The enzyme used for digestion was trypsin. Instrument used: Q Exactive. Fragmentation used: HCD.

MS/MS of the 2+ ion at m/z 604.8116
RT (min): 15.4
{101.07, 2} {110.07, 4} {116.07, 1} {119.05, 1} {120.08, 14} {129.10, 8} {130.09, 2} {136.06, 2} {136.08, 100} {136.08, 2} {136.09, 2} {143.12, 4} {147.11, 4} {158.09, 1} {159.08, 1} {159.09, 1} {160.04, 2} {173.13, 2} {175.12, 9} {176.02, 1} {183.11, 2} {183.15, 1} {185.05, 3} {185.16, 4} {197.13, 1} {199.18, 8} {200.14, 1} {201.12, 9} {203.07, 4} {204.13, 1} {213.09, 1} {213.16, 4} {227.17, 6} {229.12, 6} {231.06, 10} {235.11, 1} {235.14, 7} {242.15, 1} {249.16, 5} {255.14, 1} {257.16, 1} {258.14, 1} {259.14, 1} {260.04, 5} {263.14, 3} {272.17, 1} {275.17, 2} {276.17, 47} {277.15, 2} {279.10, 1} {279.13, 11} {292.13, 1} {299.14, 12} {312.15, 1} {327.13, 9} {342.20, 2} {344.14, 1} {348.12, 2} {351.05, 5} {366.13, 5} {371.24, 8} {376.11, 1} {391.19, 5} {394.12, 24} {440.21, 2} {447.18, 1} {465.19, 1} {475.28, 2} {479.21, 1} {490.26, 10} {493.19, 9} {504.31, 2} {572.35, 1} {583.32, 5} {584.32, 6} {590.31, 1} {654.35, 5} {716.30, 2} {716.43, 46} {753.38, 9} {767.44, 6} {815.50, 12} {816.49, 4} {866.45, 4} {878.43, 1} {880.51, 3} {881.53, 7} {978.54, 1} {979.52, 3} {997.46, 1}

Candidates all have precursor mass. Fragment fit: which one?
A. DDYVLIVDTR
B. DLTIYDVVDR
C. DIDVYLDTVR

Answer: A (DDYVLIVDTR). Matched b and y fragment ions: 10 for A, 2 for B and 4 for C.

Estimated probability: 99%
Assigned peaks: y1 (175.12); y2 (276.17); y3 (391.19); y4 (490.26); y6 (716.43); y7 (815.50); y8 (978.54); b2 (231.06); b3 (394.12); b4 (493.19); y1-NH3 (158.09); y2-NH3 (259.14); b3-H2O (376.11); a2 (203.07); a3 (366.13); internal-VL-CO (185.16); internal-LI-CO (199.18); internal-VL (213.16); internal-LI (227.17); internal-YV-CO (235.14); internal-YV (263.14); imm Y (136.08)